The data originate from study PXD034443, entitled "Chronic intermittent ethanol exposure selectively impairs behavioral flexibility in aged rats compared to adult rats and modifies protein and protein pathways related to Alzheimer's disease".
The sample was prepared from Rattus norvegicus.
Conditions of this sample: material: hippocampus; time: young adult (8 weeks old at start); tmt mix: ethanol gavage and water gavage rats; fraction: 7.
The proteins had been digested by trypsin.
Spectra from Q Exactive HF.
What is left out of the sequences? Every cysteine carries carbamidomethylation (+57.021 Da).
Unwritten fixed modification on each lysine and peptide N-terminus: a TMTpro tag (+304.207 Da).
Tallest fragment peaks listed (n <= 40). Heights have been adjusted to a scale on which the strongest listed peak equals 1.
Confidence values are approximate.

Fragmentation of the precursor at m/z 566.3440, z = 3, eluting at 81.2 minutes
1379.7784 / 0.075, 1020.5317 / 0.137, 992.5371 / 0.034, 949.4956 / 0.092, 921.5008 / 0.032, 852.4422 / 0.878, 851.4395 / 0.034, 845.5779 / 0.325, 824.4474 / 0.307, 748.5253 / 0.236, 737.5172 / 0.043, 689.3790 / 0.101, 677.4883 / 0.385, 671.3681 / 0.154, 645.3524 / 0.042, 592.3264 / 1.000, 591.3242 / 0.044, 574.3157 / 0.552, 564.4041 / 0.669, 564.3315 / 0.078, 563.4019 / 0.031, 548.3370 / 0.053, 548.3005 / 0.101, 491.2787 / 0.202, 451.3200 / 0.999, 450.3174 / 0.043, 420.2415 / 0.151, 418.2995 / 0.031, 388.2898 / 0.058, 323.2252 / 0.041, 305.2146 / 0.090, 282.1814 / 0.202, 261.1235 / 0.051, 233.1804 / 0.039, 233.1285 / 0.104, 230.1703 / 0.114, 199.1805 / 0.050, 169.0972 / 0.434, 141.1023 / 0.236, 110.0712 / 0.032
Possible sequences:
1) DATPYPALIK [0.99]
Modified residues: only the fixed ones
Theoretical neutral mass: 1696.0057 Da
Error: +2.7 ppm
Matched intensity: 90%
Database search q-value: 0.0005
Protein match: Insulin-degrading enzyme (Ide, P35559)
Location: 543-552
Organism: Rattus norvegicus
Measured neutral mass: 1696.010 Da
Stretches of unproven order: none
Fragment assignments: 592.3264: b3; 451.3200: y1; 852.4422: b5; 564.4041: y2; 574.3157: b3-H2O; 169.0972: int PA; 677.4883: y3; 845.5779: y5; 824.4474: a5; 141.1023: int PA-CO; 748.5253: y4; 491.2787: b2; 282.1814: int PAL; 671.3681: b4-H2O; 420.2415: b1; 1020.5317: b7; 233.1285: int PY-CO; 689.3790: b4; 949.4956: b6; 305.2146: intact tag; 564.3315: a3; 261.1235: int PY; 992.5371: a7; 921.5008: a6